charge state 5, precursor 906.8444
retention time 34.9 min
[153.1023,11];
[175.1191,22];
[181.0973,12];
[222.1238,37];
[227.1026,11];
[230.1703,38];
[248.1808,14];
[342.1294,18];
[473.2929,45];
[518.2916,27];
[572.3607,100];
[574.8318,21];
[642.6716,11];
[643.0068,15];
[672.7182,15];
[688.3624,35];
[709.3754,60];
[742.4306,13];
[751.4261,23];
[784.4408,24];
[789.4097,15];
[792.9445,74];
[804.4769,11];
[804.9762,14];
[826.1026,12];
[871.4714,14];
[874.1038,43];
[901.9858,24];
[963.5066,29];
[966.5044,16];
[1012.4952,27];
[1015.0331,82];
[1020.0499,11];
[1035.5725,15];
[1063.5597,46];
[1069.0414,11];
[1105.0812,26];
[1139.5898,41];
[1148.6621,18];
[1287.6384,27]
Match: [TMT6plex]-ATAVPDSLC[Carbamidomethyl]K[TMT6plex]T[Phospho]PEDIST[Phospho]PPEGTK[TMT6plex]PC[Carbamidomethyl]LQTPVTSER
P(correct): 85%
Alternatives: something unlisted 15%
Monoisotopic mass: 4529.2081 Da
Mass error: -4.9 ppm
Share of listed intensity explained: 71%
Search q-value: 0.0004
From protein: Ankyrin-2 (Ank2, Q8C8R3)
Position in protein: 3729-3762
Protein's organism: Mus musculus
Measured neutral mass: 4529.186 Da
Fragment matches: b4 (572.36) | y16++ (1015.03) | b11-H3PO4++ (792.94) | y17+++ (709.38) | y17++ (1063.56) | b3 (473.29) | intact tag (230.17) | y6 (688.36) | b14-H3PO4++ (963.51) | b14++ (1012.50) | y11 (1287.64) | y18-H3PO4++ (1105.08) | y14++ (901.99) | b6 (784.44) | b10++ (751.43) | y1 (175.12) | PED internal (342.13) | y15++ (966.50) | y7 (789.41) | b7 (871.47) | PEGTK[TMT6plex] internal (742.43) | b15-H3PO4++ (1020.05) | b15++ (1069.04) | PE internal (227.10)

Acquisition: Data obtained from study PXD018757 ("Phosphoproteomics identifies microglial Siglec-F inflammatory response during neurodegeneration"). The sample under study is from Mus musculus. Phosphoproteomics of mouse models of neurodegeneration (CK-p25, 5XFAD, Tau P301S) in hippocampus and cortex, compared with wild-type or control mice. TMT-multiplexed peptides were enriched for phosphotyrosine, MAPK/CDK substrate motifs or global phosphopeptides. Sample details: method: TMT labelled, phosphopeptide enrichment, LC-MS/MS. The peptides come from proteins digested with trypsin. For these spectra the fragmentation method was HCD.